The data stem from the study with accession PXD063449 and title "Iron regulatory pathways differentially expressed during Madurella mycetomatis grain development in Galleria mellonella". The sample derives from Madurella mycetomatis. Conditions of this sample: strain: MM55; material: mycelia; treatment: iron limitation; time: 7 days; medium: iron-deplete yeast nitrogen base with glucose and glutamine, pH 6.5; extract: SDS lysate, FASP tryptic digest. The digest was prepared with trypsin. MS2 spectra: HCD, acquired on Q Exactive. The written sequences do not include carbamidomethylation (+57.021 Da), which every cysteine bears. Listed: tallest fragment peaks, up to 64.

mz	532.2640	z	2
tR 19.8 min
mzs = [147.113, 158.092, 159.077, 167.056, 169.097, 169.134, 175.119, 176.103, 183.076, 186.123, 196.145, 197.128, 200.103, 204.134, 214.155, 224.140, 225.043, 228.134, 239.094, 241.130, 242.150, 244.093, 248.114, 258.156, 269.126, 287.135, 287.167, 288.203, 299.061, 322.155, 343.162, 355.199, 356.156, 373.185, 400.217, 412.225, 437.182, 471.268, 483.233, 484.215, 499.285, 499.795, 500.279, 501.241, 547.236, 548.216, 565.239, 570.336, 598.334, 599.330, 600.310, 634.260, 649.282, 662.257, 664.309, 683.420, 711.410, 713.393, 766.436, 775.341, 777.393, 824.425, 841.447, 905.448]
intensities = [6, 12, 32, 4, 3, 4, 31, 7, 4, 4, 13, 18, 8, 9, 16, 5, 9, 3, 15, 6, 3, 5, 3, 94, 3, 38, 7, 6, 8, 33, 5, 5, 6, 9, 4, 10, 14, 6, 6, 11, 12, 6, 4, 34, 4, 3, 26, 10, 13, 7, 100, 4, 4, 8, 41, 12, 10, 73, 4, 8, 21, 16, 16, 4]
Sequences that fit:
- SAQIVQDM(+15.99)R (confidence 0.99)
Modified residues: oxidation on M8
Elemental formula: C42H74N14O16S
Monoisotopic mass: 1062.5128 Da
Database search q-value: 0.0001
Protein: Elongation factor 2 (MMYC01_204380, A0A175W8E2)
Residues: 819-827
Taxon: Madurella mycetomatis
Measured neutral mass: 1062.513 Da
Order taken from the database: S1-A2
Peaks accounted for: 175.119 [y1] | 322.155 [y2] | 437.182 [y3] | 565.239 [y4] | 664.309 [y5] | 777.393 [y6] | 905.448 [y7] | 159.077 [b2] | 287.135 [b3] | 400.217 [b4] | 499.285 [b5] | 158.092 [y1-NH3] | 258.156 [y2-CH4SO] | 373.185 [y3-CH4SO] | 501.241 [y4-CH4SO] | 548.216 [y4-NH3] | 600.310 [y5-CH4SO] | 713.393 [y6-CH4SO] | 841.447 [y7-CH4SO] | 269.126 [b3-H2O] | 343.162 [VQD internal]